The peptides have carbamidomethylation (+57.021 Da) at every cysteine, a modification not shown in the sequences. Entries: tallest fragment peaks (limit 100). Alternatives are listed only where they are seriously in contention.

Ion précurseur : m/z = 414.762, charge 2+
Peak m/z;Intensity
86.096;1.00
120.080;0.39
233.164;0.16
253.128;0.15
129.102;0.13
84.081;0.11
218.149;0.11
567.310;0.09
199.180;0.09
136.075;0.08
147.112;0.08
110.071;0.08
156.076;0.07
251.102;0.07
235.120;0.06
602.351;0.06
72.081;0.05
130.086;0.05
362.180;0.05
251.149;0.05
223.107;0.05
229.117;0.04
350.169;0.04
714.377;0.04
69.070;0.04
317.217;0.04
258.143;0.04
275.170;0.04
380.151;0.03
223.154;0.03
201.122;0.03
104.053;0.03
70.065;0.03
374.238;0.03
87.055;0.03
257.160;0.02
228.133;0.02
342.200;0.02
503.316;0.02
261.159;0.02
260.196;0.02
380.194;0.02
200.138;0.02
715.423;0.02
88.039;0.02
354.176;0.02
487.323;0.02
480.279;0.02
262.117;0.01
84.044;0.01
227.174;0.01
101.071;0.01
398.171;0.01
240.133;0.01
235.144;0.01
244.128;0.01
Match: LIDVLQK, low, 55% or ILDLLNK, very low, 15% or something else, very low, 30%
Annotated peaks, taking the likeliest candidate: {"147.112": "y1+", "275.170": "y2+", "487.323": "y4+", "602.351": "y5+", "227.174": "b2+", "342.200": "b3+", "129.102": "y1-H2O+", "130.086": "y1-NH3+", "257.160": "y2-H2O+", "258.143": "y2-NH3+", "199.180": "a2+", "72.081": "imm V", "84.044": "imm Q-NH3", "84.081": "imm K-NH3", "86.096": "imm L/I", "88.039": "imm D", "101.071": "imm Q"}

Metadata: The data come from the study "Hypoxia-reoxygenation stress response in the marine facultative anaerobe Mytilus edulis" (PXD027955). The sample material stems from Mytilus edulis. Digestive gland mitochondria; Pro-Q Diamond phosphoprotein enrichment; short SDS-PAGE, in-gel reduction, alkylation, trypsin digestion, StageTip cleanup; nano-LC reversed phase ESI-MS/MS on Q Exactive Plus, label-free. Sample details: material: digestive gland mitochondria; extract: phosphoprotein enrichment; treatment: normoxic control. Proteolysis: trypsin.